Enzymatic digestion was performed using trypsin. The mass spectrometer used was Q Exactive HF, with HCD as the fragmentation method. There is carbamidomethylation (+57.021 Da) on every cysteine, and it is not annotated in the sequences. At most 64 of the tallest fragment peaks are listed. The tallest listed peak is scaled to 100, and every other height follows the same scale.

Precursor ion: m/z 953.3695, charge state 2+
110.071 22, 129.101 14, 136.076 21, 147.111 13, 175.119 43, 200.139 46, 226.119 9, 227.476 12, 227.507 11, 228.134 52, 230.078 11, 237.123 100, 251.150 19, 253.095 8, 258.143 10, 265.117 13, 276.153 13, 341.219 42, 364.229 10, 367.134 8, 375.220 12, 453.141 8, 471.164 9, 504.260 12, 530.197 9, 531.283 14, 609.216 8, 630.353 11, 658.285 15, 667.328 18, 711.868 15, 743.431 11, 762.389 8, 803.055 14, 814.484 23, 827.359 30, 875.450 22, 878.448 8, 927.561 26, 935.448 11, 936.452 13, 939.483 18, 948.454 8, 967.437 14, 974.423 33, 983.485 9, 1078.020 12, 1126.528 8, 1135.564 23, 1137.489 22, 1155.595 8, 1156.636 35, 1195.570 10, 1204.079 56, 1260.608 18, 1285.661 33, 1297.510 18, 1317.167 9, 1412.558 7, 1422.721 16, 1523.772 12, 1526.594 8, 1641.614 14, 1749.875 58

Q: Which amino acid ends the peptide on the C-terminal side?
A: Lysine, written K.

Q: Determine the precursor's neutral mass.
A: 1904.724 Da, which is the difference m/z − 1.00728 multiplied by 2.

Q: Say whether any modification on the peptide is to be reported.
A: No, there is none to report.

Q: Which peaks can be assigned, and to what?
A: y1 +K at 147.111; y2 +E at 276.153; y3 +V at 375.220; y4 +E at 504.260; y5 +Y at 667.328; y6 +C at 827.359; y7 +F at 974.423; y8 +Y at 1137.489; y9 +C at 1297.510; y10 +D at 1412.558; y11 +N at 1526.594; y12 +D at 1641.614; b2 +TY at 265.117; b5 +DND at 609.216; y1-H2O at 129.101; y2-H2O at 258.143; a2 at 237.123; int(CYE) at 453.141; int(CYF) at 471.164; immonium Y at 136.076

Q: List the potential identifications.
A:
1. TYDNDCYFCYEVEK [confident]

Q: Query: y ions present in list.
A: y1, y2, y3, y4, y5, y6, y7, y8, y9, y10, y11 and y12.